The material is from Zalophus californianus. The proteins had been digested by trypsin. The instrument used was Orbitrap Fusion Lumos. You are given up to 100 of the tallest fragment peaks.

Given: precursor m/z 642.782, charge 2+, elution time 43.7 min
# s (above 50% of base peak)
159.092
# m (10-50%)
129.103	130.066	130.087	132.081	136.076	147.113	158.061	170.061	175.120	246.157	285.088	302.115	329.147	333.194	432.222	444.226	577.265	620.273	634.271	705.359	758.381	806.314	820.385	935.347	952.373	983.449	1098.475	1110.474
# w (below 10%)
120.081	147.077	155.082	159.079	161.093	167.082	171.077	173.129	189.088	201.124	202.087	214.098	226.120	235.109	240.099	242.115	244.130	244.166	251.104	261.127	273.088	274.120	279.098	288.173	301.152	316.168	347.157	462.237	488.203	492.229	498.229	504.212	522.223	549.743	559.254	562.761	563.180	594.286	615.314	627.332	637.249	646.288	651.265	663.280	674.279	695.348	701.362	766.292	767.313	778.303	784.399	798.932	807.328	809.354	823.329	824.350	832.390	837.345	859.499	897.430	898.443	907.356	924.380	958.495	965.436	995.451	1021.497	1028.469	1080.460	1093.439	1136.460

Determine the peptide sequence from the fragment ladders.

Taking the precursor at m/z 642.782 with its charge of 2+, we get a neutral mass of 1283.549 Da.

Take water plus a proton (19.018) as the start and read the y series from the C-terminus:
y1 147.113: +128.095 = K
y2 333.194: +186.081 = W
y3 462.237: +129.043 = E
y4 577.265: +115.028 = D
y5 705.359: +128.094 = K
y6 820.385: +115.026 = D
y7 983.449: +163.064 = Y
y8 1098.475: +115.026 = D
MH+ exceeds the last y ion by 186.08, corresponding to W

b series, read from the N-terminus, starting from a proton (1.007):
b2 302.115: +301.108 = a mass that would fit D + W
b 823.329: +521.214 = an unresolved gap
b 952.373: +129.044 = E
The whole peptide (MH+ - H2O) lies 314.17 above the last b ion, matching a mass that would fit K + W

Result: WDYDKDEWK, 1283.546 Da (calculated).

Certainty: almost certain
Labelled peaks:
imm. W: 159.092
y8+: 1098.475
y1-H2O+: 129.103
y7+: 983.449
y2+: 333.194
y1+: 147.113
imm. Y: 136.076
y5+: 705.359
y6+: 820.385
y1-NH3+: 130.087
b2+: 302.115
y4+: 577.265
precursor-NH3++: 634.271
y3-H2O+: 444.226
b7-NH3+: 935.347
b7+: 952.373
y7++: 492.229
y3+: 462.237
internal-DY-CO: 251.104
internal-DK: 244.130
y8++: 549.743
a7+: 924.380
internal-DYDK: 522.223
b6+: 823.329
y2-NH3+: 316.168
a2+: 274.120
y4-H2O+: 559.254
y8-H2O+: 1080.460
y7-H2O+: 965.436
internal-DY: 279.098
internal-DKDE: 488.203